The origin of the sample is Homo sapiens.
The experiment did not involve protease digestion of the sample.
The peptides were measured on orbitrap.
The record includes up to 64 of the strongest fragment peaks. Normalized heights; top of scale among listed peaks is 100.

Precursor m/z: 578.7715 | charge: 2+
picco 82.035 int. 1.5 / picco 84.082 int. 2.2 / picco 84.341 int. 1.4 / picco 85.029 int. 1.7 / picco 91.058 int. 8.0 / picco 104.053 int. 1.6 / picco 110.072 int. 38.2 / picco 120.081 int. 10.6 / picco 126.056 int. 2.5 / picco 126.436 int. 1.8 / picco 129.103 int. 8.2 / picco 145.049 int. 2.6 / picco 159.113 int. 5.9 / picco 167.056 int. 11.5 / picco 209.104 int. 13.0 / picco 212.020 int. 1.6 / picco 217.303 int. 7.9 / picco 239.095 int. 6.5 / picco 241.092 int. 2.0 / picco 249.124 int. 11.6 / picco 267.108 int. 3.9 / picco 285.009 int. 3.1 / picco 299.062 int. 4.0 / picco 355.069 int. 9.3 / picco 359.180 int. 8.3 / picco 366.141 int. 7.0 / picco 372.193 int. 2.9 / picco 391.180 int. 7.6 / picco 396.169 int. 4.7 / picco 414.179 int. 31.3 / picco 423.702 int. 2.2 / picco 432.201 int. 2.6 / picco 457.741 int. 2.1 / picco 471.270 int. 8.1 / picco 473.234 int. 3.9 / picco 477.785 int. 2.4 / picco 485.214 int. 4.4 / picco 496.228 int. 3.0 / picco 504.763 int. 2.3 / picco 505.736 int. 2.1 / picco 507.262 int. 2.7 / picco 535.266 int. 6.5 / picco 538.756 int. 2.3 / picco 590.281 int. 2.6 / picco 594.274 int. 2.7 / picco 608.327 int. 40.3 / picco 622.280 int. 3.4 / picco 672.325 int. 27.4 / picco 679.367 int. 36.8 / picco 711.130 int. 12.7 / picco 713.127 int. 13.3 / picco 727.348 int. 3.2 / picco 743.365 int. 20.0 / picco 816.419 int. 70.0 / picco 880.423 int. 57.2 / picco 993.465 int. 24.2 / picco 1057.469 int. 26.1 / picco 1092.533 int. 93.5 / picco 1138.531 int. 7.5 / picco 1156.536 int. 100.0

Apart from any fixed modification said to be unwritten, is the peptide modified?
Yes. Modification entry: oxidation on M7.

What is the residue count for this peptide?
It contains 9 residues.

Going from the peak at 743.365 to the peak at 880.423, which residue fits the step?
The separation is 137.058, consistent with histidine (H) at residue mass 137.059.

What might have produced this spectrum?
FEHAHNM[Oxidation]RV
Posterior probability: 99%
Next best: none

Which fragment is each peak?
prec 1156.54
y7-CH4SO 816.42
y7 880.42
y5-CH4SO 608.33
H immonium 110.07
y6-CH4SO 679.37
b3 414.18
y5 672.33
y6 743.37
a2 249.12
F immonium 120.08
y4-CH4SO 471.27
y4 535.27
b3-H2O 396.17
b4 485.21
b5 622.28
y8-H2O++ 496.23
y7-NH3++ 432.20
M immonium 104.05